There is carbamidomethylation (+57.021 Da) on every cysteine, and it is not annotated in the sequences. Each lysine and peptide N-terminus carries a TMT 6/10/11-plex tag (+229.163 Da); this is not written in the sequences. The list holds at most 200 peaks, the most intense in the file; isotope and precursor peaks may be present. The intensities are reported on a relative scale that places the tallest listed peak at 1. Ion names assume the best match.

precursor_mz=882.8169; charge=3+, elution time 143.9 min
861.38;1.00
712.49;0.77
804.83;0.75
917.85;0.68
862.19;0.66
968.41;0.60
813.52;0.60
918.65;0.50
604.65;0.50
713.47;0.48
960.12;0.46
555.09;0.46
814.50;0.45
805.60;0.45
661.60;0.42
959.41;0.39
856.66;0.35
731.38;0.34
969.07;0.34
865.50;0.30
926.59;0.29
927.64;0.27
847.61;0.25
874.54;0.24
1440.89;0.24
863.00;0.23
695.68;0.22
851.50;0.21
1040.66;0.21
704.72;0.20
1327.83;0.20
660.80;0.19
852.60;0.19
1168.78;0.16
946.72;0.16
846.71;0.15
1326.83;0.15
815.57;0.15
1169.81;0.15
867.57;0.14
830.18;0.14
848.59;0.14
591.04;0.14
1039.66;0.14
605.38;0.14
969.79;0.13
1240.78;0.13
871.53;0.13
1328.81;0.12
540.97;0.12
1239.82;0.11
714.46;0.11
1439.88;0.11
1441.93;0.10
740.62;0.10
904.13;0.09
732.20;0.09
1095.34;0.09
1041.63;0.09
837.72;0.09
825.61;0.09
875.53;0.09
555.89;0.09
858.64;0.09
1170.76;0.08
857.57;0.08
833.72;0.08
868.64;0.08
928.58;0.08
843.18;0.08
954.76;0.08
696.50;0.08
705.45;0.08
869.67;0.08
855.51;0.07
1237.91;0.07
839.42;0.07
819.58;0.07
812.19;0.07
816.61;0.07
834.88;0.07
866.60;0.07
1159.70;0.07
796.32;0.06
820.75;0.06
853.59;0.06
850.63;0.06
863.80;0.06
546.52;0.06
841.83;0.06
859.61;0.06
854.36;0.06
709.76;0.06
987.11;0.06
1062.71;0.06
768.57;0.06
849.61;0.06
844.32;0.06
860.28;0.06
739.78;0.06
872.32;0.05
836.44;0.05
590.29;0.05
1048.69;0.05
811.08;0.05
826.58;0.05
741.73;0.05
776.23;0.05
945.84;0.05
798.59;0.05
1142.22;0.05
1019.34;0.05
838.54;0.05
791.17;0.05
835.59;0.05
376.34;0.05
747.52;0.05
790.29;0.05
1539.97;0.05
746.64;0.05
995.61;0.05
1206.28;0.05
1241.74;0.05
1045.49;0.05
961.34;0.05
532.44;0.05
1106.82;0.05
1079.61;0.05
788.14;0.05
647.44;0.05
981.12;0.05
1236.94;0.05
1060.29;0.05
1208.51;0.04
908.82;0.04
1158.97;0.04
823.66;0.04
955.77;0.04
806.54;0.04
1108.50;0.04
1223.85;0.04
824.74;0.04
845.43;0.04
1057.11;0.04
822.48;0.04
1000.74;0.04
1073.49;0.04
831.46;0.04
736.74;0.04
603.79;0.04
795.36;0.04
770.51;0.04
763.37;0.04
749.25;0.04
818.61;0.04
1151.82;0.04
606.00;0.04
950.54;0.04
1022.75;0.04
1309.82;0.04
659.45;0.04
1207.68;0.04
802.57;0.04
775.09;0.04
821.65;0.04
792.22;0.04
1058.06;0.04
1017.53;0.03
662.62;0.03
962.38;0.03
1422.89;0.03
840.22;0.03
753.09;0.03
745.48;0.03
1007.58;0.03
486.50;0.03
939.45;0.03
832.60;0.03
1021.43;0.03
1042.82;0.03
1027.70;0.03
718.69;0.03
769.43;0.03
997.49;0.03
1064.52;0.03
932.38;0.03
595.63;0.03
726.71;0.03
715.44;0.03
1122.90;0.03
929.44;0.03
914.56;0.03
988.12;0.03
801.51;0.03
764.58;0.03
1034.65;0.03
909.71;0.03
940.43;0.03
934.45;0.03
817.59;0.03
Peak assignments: 712.49 (y7), 813.52 (y8), 926.59 (y9), 1039.66 (y10), 1168.78 (y11), 1239.82 (y12), 1326.83 (y13), 1439.88 (y14), 659.45 (b4), 874.54 (b6), 555.09 (b8^2), 1207.68 (b9), 604.65 (b9^2), 704.72 (b11^2), 804.83 (b13^2), 861.38 (b14^2), 917.85 (b15^2), 968.41 (b16^2), 875.53 (b6 M+1), 1169.81 (y11 M+1)
Match: AETQSQPHVLSAELLTPGVQGVR - strong
Modified residues: only the fixed ones | Formula: C112[13C]4H193N32[15N]O37 | Matched intensity: 30% | Bond coverage: 11 of 22 | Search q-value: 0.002 | Observed mass: 2645.429 Da | Stretches of unproven order: A1-Q4, S5-Q6, P7-H8, P17-R23

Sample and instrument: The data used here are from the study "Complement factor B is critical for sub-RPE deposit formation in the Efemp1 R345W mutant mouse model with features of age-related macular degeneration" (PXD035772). Sample source (organism): Mus musculus. Proteins were proteolysed with trypsin. Note that the data were acquired on Orbitrap Fusion Lumos with CID fragmentation. Fragments were measured at unit resolution, so match them within 0.5 m/z.